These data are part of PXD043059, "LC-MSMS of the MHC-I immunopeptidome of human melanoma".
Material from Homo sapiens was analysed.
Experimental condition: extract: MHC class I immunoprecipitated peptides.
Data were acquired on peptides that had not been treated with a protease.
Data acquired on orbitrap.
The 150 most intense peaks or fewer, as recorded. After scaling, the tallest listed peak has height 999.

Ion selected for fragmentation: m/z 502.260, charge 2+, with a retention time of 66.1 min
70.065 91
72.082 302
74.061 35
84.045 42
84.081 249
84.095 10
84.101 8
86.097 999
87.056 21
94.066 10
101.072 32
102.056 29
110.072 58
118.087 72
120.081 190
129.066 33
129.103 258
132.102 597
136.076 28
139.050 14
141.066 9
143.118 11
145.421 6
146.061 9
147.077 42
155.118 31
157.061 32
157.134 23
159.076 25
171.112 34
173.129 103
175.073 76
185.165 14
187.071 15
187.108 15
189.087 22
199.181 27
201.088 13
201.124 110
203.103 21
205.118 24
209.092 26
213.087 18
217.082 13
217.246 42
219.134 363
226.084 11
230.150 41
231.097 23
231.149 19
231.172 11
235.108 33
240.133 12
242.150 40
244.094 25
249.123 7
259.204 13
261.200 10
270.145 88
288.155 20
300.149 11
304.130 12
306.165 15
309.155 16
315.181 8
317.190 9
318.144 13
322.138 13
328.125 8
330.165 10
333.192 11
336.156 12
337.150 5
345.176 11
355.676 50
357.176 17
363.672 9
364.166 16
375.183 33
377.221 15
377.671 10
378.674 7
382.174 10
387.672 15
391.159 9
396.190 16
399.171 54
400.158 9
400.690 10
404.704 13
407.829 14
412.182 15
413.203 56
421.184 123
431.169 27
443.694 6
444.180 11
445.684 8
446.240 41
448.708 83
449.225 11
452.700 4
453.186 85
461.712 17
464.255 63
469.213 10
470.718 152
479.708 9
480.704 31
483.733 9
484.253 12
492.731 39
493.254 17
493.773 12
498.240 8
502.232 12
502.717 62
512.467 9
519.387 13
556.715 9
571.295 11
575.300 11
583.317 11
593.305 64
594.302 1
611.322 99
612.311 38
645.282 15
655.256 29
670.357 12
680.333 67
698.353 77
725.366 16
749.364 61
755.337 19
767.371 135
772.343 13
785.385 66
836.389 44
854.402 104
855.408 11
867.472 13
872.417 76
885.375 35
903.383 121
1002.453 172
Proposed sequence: KTFSFSSSL
Confidence in the match: 98%
Modifications: none | Chemical formula: C46H70N10O15 | Theoretical neutral mass: 1002.5022 Da | Intensity explained: 50% | Cleavages seen: 7 of 8 | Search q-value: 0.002 | Protein's organism: Homo sapiens | Stretches of unproven order: K1-T2
Explained peaks: 132.102 [y1], 219.134 [y2], 306.165 [y3], 230.150 [b2], 377.221 [b3], 464.255 [b4], 611.322 [b5], 698.353 [b6], 785.385 [b7], 872.417 [b8], 201.124 [y2-H2O], 288.155 [y3-H2O], 446.240 [b4-H2O], 593.305 [b5-H2O], 767.371 [b7-H2O], 854.402 [b8-H2O], 670.357 [a6], 493.254 [precursor-H2O 2+], 147.077 [int SS-CO], 157.061 [int SS-H2O], 175.073 [int SS], 235.108 [int FS], 249.123 [int TF], 304.130 [int SFS-H2O], 318.144 [int TFS-H2O], 322.138 [int SFS], 336.156 [int TFS], 364.166 [int FSF-H2O], 382.174 [int FSF], 469.213 [int FSFS], 74.061 [immonium T], 84.081 [immonium K-NH3], 86.097 [immonium L/I], 120.081 [immonium F], 855.408 [b8-H2O isotope]